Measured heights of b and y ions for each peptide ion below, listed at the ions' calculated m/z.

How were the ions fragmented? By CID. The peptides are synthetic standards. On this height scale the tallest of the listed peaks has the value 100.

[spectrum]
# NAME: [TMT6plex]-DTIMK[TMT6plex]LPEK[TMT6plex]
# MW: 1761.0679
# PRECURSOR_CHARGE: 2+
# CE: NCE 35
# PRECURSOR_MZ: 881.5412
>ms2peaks
345.197:8 [b1]
376.276:38 [y1]
446.245:6 [b2]
505.318:5 [y2]
524.317:8 [b5^2]
536.860:2 [y5^2]
559.329:13 [b3]
580.859:6 [b6^2]
602.371:83 [y3]
629.386:6 [b7^2]
658.922:17 [y7^2]
690.369:17 [b4]
693.907:17 [b8^2]
709.446:100 [y8^2]
715.455:38 [y4]
1047.627:54 [b5]
1072.713:22 [y5]
1160.711:57 [b6]
1203.754:18 [y6]
1257.764:2 [b7]
1316.838:8 [y7]
1386.807:23 [b8]
1417.885:16 [y8]

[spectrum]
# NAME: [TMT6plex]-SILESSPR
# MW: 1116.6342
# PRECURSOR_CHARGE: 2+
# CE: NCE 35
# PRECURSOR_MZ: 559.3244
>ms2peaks
175.119:5 [y1]
272.172:7 [y2]
288.143:3 [y5^2]
317.202:13 [b1]
359.204:5 [y3]
430.286:19 [b2]
446.236:100 [y4]
543.370:37 [b3]
575.278:8 [y5]
672.413:98 [b4]
688.362:18 [y6]
759.445:25 [b5]
801.446:17 [y7]
846.477:34 [b6]
943.530:6 [b7]

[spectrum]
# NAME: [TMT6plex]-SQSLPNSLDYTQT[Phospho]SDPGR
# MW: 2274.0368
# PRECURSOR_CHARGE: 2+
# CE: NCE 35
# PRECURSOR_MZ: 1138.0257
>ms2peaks
317.202:2 [b1]
329.193:40 [y3]
444.220:3 [y4]
445.261:5 [b2]
531.252:29 [y5]
532.293:28 [b3]
552.721:3 [y9^2]
610.235:2 [y10^2]
645.377:51 [b4]
710.293:2 [y12^2]
712.266:6 [y6]
742.430:7 [b5]
767.315:5 [y13^2]
815.841:11 [y14^2]
840.325:5 [y7]
856.473:13 [b6]
872.383:8 [y15^2]
941.372:9 [y8]
943.505:10 [b7]
979.928:15 [y17^2]
1056.589:100 [b8]
1104.436:61 [y9]
1171.616:61 [b9]
1219.463:7 [y10]
1332.547:2 [y11]
1334.679:10 [b10]
1419.579:2 [y12]
1435.727:10 [b11]
1533.622:12 [y13]
1563.785:7 [b12]
1630.674:25 [y14]
1743.759:14 [y15]
1744.799:19 [b13]
1830.791:2 [y16]
1831.831:8 [b14]
1946.858:55 [b15]

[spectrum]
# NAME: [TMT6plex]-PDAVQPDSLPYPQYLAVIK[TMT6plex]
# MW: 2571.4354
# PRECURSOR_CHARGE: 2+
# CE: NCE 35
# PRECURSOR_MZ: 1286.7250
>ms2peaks
376.276:13 [y1]
442.250:59 [b2]
489.360:21 [y2]
513.287:34 [b3]
588.428:16 [y3]
612.355:46 [b4]
659.465:15 [y4]
740.414:100 [b5]
772.549:10 [y5]
837.467:3 [b6]
935.613:13 [y6]
952.494:87 [b7]
1039.526:23 [b8]
1063.671:2 [y7]
1123.617:3 [y18^2]
1152.610:72 [b9]
1160.724:52 [y8]
1249.663:5 [b10]
1323.787:3 [y9]
1412.726:41 [b11]
1420.840:80 [y10]
1533.924:8 [y11]
1620.956:36 [y12]
1637.837:3 [b13]
1735.983:2 [y13]
1800.901:3 [b14]
1833.036:52 [y14]
1913.985:3 [b15]
1961.094:8 [y15]
1985.022:5 [b16]

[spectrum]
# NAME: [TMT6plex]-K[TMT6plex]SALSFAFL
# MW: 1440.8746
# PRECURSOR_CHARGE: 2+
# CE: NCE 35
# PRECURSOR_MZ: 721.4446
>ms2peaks
279.170:2 [y2]
429.794:6 [b4^2]
473.310:21 [b5^2]
546.845:55 [b6^2]
582.363:100 [b7^2]
587.428:2 [b1]
655.897:83 [b8^2]
674.460:1 [b2]
697.392:1 [y6]
745.497:2 [b3]
858.581:5 [b4]
945.613:4 [b5]
1092.682:3 [b6]
1163.719:7 [b7]

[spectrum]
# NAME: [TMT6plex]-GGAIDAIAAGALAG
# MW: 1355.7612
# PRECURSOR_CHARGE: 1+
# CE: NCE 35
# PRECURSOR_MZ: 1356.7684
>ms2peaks
415.250:4 [b3]
528.334:7 [b4]
643.361:63 [b5]
714.414:35 [y9]
827.482:58 [b7]
898.520:56 [b8]
942.525:1 [y11]
969.557:59 [b9]
1013.563:2 [y12]
1026.578:35 [b10]
1070.584:2 [y13]
1097.615:94 [b11]
1210.699:96 [b12]
1281.736:100 [b13]

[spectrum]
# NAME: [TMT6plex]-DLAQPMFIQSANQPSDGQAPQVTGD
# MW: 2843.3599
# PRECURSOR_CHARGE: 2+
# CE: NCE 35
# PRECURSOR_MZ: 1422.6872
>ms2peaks
458.281:2 [b2]
529.318:6 [b3]
616.294:28 [y6]
657.377:26 [b4]
687.331:12 [y7]
872.411:6 [y9]
885.470:7 [b6]
987.438:2 [y10]
1032.539:18 [b7]
1145.623:28 [b8]
1171.523:100 [y12]
1273.681:30 [b9]
1299.581:9 [y13]
1360.713:10 [b10]
1431.750:3 [b11]
1484.661:5 [y15]
1545.793:17 [b12]
1571.693:16 [y16]
1673.852:96 [b13]
1699.752:12 [y17]
1812.836:5 [y18]
1857.937:3 [b15]
1959.904:3 [y19]
1972.964:5 [b16]

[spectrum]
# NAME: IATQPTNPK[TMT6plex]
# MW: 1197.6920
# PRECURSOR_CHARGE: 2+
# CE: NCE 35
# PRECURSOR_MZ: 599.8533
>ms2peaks
185.128:2 [b2]
286.176:3 [b3]
376.276:5 [y1]
393.240:21 [y5^2]
414.235:16 [b4]
457.269:11 [y6^2]
473.328:55 [y2]
507.793:31 [y7^2]
511.287:2 [b5]
543.311:3 [y8^2]
587.371:9 [y3]
612.335:2 [b6]
688.419:4 [y4]
726.378:18 [b7]
785.472:100 [y5]
913.530:2 [y6]

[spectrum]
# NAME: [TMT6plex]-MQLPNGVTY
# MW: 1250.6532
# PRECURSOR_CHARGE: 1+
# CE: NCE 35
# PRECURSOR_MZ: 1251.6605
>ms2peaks
361.211:5 [b1]
489.269:54 [b2]
602.353:100 [b3]
650.314:17 [y6]
699.406:3 [b4]
763.398:7 [y7]
813.449:18 [b5]
870.471:36 [b6]
891.457:3 [y8]
969.539:98 [b7]
1070.587:55 [b8]

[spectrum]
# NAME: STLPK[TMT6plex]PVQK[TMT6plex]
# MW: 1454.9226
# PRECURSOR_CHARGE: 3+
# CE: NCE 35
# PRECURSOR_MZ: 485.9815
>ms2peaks
189.087:5 [b2]
302.171:5 [b3]
350.731:95 [y4^2]
376.276:16 [y1]
378.744:39 [b5^2]
399.224:3 [b4]
427.271:8 [b6^2]
504.334:37 [y2]
529.360:11 [y5^2]
540.834:8 [b8^2]
577.887:100 [y6^2]
603.403:5 [y3]
634.429:11 [y7^2]
700.456:61 [y4]
756.482:32 [b5]